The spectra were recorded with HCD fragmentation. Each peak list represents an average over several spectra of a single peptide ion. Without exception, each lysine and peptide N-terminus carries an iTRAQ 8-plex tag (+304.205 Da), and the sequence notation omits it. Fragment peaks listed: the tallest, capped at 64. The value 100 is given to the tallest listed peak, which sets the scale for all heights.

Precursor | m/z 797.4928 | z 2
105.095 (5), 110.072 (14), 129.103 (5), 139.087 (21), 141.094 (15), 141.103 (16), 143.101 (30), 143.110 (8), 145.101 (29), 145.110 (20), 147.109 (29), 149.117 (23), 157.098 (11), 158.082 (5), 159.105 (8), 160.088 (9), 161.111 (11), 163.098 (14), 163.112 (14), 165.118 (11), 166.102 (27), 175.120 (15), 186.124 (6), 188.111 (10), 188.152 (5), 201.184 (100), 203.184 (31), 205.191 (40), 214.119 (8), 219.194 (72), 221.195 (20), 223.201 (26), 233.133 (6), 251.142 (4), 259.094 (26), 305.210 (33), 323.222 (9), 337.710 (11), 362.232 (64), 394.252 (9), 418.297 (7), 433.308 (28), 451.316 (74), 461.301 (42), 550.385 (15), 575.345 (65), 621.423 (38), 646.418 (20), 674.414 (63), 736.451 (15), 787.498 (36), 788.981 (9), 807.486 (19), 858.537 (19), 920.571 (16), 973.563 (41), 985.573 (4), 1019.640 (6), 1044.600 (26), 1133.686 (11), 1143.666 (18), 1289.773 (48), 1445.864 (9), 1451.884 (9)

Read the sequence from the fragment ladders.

With m/z 797.4928 and charge 2+, the precursor has a neutral mass of 1592.971 Da.

With water plus a proton (19.018) as the starting point, the y ladder from the C-terminus reads:
y1 451.316: +432.298 = K(+304.21)
y2 550.385: +99.069 = V
y3 621.423: +71.038 = A
y4 736.451: +115.028 = D
y5 807.486: +71.035 = A
y6 920.571: +113.085 = L/I
y7 1019.640: +99.069 = V
y8 1133.686: +114.046 = N
From: last y ion; to: whole peptide (MH+); difference: 460.29 = a gap consistent with R, or G + V, after taking off the terminal +304.21

Stepping through the b ions from the N-terminus, beginning from a proton (1.007):
b1 362.232: +361.225 = G with the terminal +304.21
b2 461.301: +99.069 = V
b3 575.345: +114.044 = N
b4 674.414: +99.069 = V
b5 787.498: +113.084 = L/I
b6 858.537: +71.039 = A
b7 973.563: +115.026 = D
b8 1044.600: +71.037 = A
b9 1143.666: +99.066 = V
Last b ion to MH+ minus water: 432.30 = K(+304.21)

So the match is GVNVLADAVK, and its mass works out to 1592.971 Da. The masses do not tell L from I, so that choice is not read from the ladders.

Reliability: firm, 99%
Fragment ions: int. VN-CO at 186.124; int. VN at 214.119; whole tag at 305.210; b1 at 362.232; a2 at 433.308; y1 at 451.316; b2 at 461.301; y2 at 550.385; b3 at 575.345; y3 at 621.423; a4 at 646.418; b4 at 674.414; y4 at 736.451; b5 at 787.498; precursor-NH3++ at 788.981; y5 at 807.486; b6 at 858.537; y6 at 920.571; b7 at 973.563; y7 at 1019.640; b8 at 1044.600; y8 at 1133.686; b9 at 1143.666